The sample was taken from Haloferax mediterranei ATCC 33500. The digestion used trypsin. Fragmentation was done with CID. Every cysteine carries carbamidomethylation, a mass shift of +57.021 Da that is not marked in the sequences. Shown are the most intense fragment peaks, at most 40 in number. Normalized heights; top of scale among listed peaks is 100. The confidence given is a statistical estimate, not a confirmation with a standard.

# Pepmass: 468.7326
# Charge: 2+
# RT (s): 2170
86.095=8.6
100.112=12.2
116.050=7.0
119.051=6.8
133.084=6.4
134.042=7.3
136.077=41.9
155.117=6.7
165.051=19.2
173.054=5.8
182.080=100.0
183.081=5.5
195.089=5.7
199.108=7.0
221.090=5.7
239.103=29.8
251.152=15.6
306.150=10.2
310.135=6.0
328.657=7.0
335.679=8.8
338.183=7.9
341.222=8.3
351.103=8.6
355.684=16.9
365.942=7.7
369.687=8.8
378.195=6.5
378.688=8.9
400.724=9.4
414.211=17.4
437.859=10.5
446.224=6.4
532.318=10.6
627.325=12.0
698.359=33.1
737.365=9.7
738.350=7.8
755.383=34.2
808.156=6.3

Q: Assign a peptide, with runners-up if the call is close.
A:
1. LHYVNAGY, 95%

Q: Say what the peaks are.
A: 86.095 -> immonium L/I, 136.077 -> immonium Y, 182.080 -> y1, 221.090 -> y2-H2O, 239.103 -> y2, 251.152 -> b2, 310.135 -> y3, 369.687 -> b7-NH3 2+, 378.195 -> b7 2+, 414.211 -> b3, 627.325 -> b5, 698.359 -> b6, 737.365 -> b7-H2O, 738.350 -> b7-NH3, 755.383 -> b7

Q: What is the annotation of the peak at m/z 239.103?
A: m/z 239.103 is identified as y2, representing the last 2 residues (GY), charge 1+.

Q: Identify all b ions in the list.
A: b2, b3, b5, b6 and b7.